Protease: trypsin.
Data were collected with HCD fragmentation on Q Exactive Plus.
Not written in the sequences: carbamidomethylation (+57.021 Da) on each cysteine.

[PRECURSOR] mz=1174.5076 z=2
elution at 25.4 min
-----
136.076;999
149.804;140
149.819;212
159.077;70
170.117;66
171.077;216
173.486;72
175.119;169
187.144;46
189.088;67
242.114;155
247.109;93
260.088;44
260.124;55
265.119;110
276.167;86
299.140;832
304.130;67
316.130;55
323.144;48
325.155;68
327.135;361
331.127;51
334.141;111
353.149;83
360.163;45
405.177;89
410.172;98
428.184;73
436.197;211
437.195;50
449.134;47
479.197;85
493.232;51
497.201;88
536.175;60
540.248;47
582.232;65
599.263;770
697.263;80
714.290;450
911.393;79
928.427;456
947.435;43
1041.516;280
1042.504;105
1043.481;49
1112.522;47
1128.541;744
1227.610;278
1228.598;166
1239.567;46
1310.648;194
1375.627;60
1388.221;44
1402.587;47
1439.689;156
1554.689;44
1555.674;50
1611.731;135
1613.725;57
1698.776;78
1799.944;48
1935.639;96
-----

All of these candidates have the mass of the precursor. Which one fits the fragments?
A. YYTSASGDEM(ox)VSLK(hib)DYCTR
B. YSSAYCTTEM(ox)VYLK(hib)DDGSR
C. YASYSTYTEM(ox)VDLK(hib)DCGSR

Best fit: A

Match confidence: fairly high, 90%
Peak labels: [(136.076, "imm Y"), (299.140, "a2"), (599.263, "y4"), (1128.541, "y8"), (928.427, "y6"), (714.290, "y5"), (327.135, "b2"), (1041.516, "y7"), (1227.610, "y9"), (171.077, "int(TS-H2O)"), (436.197, "y3"), (1310.648, "y10-CH4SO"), (175.119, "y1"), (1439.689, "y11-CH4SO"), (242.114, "int(TSA-H2O)"), (1611.731, "y13-CH4SO"), (265.119, "int(YT)"), (410.172, "b3-H2O"), (247.109, "int(YT-H2O)"), (497.201, "b4-H2O"), (276.167, "y2"), (697.263, "y5-NH3"), (911.393, "y6-NH3"), (1698.776, "y14-CH4SO"), (428.184, "b3"), (159.077, "int(SA)"), (189.088, "int(TS)"), (582.232, "y4-NH3"), (260.124, "int(TSA)"), (331.127, "int(ASGD)"), (493.232, "int(K(hib)DY)"), (449.134, "int(GDEM(ox))"), (1402.587, "b13-H2O"), (260.088, "int(SGD)")]